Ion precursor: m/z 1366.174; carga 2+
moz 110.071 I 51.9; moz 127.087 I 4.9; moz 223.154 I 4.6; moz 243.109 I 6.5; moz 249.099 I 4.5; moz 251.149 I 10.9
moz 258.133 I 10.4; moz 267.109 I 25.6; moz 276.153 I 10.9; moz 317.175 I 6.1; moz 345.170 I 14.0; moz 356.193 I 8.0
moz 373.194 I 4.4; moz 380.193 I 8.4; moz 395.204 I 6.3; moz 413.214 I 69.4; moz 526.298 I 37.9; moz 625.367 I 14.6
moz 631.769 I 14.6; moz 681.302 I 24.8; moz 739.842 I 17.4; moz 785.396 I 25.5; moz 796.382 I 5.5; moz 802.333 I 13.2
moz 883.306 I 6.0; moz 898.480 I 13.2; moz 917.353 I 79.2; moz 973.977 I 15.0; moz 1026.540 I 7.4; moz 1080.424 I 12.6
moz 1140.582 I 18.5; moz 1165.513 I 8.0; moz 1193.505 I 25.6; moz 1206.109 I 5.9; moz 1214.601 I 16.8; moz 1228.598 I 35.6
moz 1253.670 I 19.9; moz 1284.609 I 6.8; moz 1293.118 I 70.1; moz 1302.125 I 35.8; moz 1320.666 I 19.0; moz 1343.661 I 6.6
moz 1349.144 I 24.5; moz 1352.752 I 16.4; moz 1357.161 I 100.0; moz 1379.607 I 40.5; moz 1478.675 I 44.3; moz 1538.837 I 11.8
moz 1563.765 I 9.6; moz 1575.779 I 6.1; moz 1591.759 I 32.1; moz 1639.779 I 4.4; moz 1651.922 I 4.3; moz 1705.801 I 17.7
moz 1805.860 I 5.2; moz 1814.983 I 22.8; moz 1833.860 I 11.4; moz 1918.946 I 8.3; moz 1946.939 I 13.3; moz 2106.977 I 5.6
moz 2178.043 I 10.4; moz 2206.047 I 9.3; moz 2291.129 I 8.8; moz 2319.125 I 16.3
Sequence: RM(+57.02)PC(+57.02)AEDYLSVVLNQLC(+57.02)VLHEK
Estimated probability: 35%
Other candidates: (+57.02)-RMPC(+57.02)AEDYLSVVLNQLC(+57.02)VLHEK, probability 25%; RMPC(+57.02)AE(+57.02)DYLSVVLNQLC(+57.02)VLHEK, probability 5%
Labelled peaks for the first candidate:
| m/z | ion |
|---|---|
| 110.071 | H immonium |
| 223.154 | internal-LH-28 |
| 243.109 | internal-NQ |
| 249.099 | internal-HE-18 |
| 251.149 | internal-LH |
| 267.109 | internal-HE |
| 276.153 | y2 |
| 317.175 | a2 |
| 345.170 | b2 |
| 356.193 | internal-LNQ |
| 380.193 | internal-LHE |
| 395.204 | y3-18 |
| 413.214 | y3 |
| 526.298 | y4 |
| 625.367 | y5 |
| 681.302 | b11-18^2 |
| 739.842 | b12^2 |
| 785.396 | y6 |
| 796.382 | b13^2 |
| 802.333 | b6 |
| 898.480 | y7 |
| 917.353 | b7 |
| 973.977 | b16^2 |
| 1026.540 | y8 |
| 1080.424 | b8 |
| 1140.582 | y9 |
| 1165.513 | a9 |
| 1193.505 | b9 |
| 1228.598 | b20^2 |
| 1253.670 | y10 |
| 1284.609 | b21-17^2 |
| 1293.118 | b21^2 |
| 1357.161 | p-18^2 |
| 1379.607 | b11 |
| 1478.675 | b12 |
| 1538.837 | y13 |
| 1563.765 | a13 |
| 1591.759 | b13 |
| 1651.922 | y14 |
| 1705.801 | b14 |
| 1805.860 | a15 |
| 1814.983 | y15 |
| 1833.860 | b15 |
| 1918.946 | a16 |
| 1946.939 | b16 |
| 2106.977 | b17 |
| 2178.043 | a18 |
| 2206.047 | b18 |
| 2291.129 | a19 |
| 2319.125 | b19 |

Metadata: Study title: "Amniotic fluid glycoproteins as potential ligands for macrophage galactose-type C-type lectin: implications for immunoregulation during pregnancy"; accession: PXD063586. Sample species: Homo sapiens. Proteins were proteolysed with trypsin. The instrument in this experiment was Orbitrap Exploris 480.